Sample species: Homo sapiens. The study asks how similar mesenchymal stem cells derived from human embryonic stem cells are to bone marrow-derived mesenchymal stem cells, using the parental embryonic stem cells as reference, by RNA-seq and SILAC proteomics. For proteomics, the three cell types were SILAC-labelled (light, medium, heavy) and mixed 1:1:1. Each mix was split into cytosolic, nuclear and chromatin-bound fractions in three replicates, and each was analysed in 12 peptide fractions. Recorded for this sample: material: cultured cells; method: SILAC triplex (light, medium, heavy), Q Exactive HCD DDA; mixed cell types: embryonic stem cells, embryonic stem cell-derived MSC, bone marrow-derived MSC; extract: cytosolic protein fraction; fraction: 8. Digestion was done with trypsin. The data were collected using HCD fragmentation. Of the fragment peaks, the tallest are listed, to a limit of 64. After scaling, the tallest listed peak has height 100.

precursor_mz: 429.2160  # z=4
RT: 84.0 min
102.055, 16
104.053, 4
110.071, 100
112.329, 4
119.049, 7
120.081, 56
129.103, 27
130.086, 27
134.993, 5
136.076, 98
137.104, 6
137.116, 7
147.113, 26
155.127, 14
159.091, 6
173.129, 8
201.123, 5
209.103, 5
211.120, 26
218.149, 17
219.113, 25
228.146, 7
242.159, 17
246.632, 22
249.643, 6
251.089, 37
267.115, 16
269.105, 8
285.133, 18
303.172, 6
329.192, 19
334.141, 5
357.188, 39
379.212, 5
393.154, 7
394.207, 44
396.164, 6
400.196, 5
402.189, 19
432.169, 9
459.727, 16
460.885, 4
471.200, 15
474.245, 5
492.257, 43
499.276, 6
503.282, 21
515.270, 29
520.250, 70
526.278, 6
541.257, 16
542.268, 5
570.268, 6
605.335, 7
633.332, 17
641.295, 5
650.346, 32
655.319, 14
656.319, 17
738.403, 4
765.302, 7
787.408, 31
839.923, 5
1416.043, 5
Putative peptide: AREYIYMHFGEVAK (99%)
Theoretical neutral mass: 1712.8345 Da
Matched intensity: 70%
From protein: Kelch-like ECH-associated protein 1 (KEAP1, Q14145)
Residues: 203-216
Species: Homo sapiens
Stretches of unproven order: A1-R2, G10-V12
Peak identities:
102.055 → immonium E
104.053 → immonium M
110.071 → immonium H
120.081 → immonium F
129.103 → y1-18
130.086 → y1-17
136.076 → immonium Y
147.113 → y1
201.123 → y2-17
211.120 → b2-17
218.149 → y2
228.146 → b2
269.105 → internal MH
285.133 → internal HF
329.192 → a3
334.141 → internal FGE
357.188 → b3
394.207 → y7^2+
432.169 → internal YMH
459.727 → y8^2+
471.200 → internal HFGE
492.257 → a4
503.282 → y5
520.250 → b4
541.257 → y9^2+
605.335 → a5
633.332 → b5
650.346 → y6
787.408 → y7